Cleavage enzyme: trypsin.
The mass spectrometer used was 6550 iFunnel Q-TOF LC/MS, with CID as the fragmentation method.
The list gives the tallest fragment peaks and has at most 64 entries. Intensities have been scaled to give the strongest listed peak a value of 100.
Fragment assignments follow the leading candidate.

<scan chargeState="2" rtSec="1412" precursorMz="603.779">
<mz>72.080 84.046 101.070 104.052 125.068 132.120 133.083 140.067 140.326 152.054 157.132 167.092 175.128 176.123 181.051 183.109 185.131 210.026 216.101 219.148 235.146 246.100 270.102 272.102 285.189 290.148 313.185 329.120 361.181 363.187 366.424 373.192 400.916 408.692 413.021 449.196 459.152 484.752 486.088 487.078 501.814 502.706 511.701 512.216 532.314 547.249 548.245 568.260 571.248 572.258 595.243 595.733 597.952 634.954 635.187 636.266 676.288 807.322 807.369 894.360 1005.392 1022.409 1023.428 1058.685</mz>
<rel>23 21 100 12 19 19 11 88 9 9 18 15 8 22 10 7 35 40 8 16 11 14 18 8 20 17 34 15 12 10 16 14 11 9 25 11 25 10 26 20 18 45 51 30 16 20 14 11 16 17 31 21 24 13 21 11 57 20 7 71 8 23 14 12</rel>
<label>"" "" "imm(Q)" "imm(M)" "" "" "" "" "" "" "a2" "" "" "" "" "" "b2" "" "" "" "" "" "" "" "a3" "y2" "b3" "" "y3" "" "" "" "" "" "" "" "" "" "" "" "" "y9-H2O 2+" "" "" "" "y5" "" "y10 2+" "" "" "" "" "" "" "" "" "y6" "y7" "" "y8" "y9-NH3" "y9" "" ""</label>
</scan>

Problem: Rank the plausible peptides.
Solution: ALQSMEGEADR [99%]

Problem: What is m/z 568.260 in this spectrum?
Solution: m/z 568.260 is labelled y10 2+, which refers to the last 10 residues (LQSMEGEADR), charge 2+.